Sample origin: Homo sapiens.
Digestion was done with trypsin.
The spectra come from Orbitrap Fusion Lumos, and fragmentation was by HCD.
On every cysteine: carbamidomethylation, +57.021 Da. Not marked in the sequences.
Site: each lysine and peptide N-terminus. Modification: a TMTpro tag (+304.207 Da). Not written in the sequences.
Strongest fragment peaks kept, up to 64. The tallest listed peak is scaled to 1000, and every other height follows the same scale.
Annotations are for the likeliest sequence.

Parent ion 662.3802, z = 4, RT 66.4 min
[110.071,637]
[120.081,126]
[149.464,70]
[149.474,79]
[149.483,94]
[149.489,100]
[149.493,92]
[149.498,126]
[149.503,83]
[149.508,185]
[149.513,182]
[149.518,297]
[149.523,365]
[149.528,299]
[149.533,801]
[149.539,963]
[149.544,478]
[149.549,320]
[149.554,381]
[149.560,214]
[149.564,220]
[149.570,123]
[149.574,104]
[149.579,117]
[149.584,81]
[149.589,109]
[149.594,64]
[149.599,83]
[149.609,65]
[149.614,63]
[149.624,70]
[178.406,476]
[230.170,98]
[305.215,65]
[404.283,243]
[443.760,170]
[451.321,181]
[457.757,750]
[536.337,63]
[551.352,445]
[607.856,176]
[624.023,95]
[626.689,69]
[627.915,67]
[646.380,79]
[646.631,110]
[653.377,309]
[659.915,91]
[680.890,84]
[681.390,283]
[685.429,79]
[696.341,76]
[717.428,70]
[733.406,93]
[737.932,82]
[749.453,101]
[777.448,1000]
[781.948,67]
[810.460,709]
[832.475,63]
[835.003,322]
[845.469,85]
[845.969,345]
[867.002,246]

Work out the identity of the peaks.
451.321 = y1 +K; 659.915 = y9++; 717.428 = y10++ +D; 781.948 = y11++ +E; 810.460 = y12++ +G; 867.002 = y13++ +I; 624.023 = y14+++ +H; 404.283 = b1 +V; 551.352 = b2 +F; 777.448 = b4 +PE; 457.757 = b5++ +H; 627.915 = y9-CH4SO++; 685.429 = y10-CH4SO++; 835.003 = y13-CH4SO++; 749.453 = a4; 646.380 = precursor-CH4SO++++; 110.071 = imm. H; 120.081 = imm. F; 305.215 = intact tag; 646.631 = precursor-CH4SO++++ 13C

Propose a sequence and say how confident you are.
VFPEHIGEDVLRPAM[Oxidation]LAK
Probability correct: 99%
Next best: n/a

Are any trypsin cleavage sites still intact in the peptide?
None.

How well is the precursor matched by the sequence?
The computed m/z is 662.3788; the error is therefore +2.1 ppm.

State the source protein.
KIF-binding protein (KIFBP, Q96EK5), residues 530 to 547.

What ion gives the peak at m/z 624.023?
For m/z 624.023, the assignment is y14+++: the last 14 residues (HIGEDVLRPAMLAK), charge 3+.